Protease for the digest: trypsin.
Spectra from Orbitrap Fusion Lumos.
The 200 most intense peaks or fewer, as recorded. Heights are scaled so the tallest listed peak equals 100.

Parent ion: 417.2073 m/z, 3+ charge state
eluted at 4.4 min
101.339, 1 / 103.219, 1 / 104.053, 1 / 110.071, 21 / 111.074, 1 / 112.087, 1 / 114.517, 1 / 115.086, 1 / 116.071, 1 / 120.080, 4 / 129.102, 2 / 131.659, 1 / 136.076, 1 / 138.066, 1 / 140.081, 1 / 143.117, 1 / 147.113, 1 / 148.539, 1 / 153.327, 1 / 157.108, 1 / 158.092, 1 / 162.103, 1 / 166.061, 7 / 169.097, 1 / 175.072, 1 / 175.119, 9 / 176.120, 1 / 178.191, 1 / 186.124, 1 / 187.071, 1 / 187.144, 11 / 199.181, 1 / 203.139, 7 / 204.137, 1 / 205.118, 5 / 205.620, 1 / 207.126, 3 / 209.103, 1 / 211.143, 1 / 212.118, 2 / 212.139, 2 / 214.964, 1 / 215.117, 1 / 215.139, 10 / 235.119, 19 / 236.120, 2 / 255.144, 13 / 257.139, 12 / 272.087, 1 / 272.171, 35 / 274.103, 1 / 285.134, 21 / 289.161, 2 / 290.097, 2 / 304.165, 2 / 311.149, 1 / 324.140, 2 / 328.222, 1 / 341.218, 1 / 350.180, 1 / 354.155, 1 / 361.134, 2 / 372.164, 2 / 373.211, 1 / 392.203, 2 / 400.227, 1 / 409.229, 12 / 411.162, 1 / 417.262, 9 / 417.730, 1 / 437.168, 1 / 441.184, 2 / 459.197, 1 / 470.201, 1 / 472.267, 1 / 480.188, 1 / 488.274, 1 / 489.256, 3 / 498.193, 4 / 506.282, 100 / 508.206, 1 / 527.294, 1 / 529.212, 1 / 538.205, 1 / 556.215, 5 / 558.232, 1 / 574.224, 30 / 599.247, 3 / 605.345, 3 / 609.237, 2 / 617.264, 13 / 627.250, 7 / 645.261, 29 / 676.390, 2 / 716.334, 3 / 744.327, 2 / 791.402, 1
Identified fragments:
y1 175.119
y2 272.171
y3 409.229
y3++ 205.118
y4 506.282
y5 605.345
y6 676.390
b2 285.134
b3 372.164
b4 459.197
b5 574.224
b6 645.261
b7 744.327
y1-H2O 157.108
y1-NH3 158.092
y2-NH3 255.144
y3-NH3 392.203
y4-H2O 488.274
y4-NH3 489.256
b3-H2O 354.155
b4-H2O 441.184
b5-H2O 556.215
b6-H2O 627.250
a2 257.139
a6 617.264
a7 716.334
int(SS) 175.072
int(DA) 187.071
int(PH) 235.119
int(SSD-H2O) 272.087
int(SDA) 274.103
int(SSD) 290.097
int(SSDA) 361.134
int(FSSD) 437.168
imm(H) 110.071
imm(R-NH3) 112.087
imm(F) 120.080
imm(H) 13C 111.074
y1 13C 176.120
y3++ 13C 205.620
int(PH) 13C 236.120
Possible sequences:
#1 HFSSDAVPHPR | secure, 99%
PTMs: none
Elemental formula: C55H80N18O16
Calculated monoisotopic mass: 1248.6000 Da
Precursor mass error: +0.1 ppm
Matched intensity: 79%
Bonds covered: 9 of 10
Neutral mass: 1248.600 Da
Residues the ladder does not order: H1-F2